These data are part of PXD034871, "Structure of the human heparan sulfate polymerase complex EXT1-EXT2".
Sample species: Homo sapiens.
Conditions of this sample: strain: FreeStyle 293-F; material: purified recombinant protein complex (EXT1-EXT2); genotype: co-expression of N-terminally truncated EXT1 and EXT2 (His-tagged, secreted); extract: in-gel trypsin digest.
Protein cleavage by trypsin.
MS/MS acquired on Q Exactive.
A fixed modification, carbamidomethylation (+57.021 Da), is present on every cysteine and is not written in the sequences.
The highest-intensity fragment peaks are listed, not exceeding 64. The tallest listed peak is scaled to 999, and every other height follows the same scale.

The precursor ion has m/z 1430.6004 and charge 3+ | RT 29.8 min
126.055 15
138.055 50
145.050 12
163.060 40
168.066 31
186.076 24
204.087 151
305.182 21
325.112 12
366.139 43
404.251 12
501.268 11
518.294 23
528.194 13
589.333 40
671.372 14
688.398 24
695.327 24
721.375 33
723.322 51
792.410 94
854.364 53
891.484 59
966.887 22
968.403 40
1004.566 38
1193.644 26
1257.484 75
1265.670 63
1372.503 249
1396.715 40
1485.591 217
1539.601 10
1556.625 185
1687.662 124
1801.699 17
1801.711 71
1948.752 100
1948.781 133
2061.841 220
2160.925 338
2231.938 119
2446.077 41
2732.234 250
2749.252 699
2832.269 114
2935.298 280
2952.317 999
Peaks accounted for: HexNAc fragment oxonium (138.055) | HexNAc-2H2O oxonium (168.066) | HexNAc-H2O oxonium (186.076) | HexNAc oxonium (204.087) | y3 (305.182) | HexHexNAc oxonium (366.139) | y4 (404.251) | y5-NH3 (501.268) | y5 (518.294) | Hex2HexNAc oxonium (528.194) | y6 (589.333) | y7-NH3 (671.372) | y7 (688.398) | a6 (695.327) | b6 (723.322) | b7 (854.364) | b8 (968.403) | y11 (1193.644) | b10 (1257.484) | b11 (1372.503) | b12 (1485.591) | b13-NH3 (1539.601) | b13 (1556.625) | b14 (1687.662) | b15 (1801.711) | b16 (1948.781) | b17 (2061.841) | b18 (2160.925) | Y0 (2749.252) | Y1 (2952.317)
Ranking:
* NWVDAHMNCEDIAMNFLVAN[Glycan:HexNAc2Hex7]VTGK 0.90
Mods: an N-glycan of composition HexNAc2Hex7 on N20
Elemental formula: C176H277N35O82S3
Mass error: +1.2 ppm
Share of listed intensity explained: 75%
Bond coverage: 15 of 23
From protein: Exostosin-2 (EXT2, Q93063)
Organism: Homo sapiens
Observed mass: 4288.779 Da
Order taken from the database: N1-H6, C9-E10, T22-K24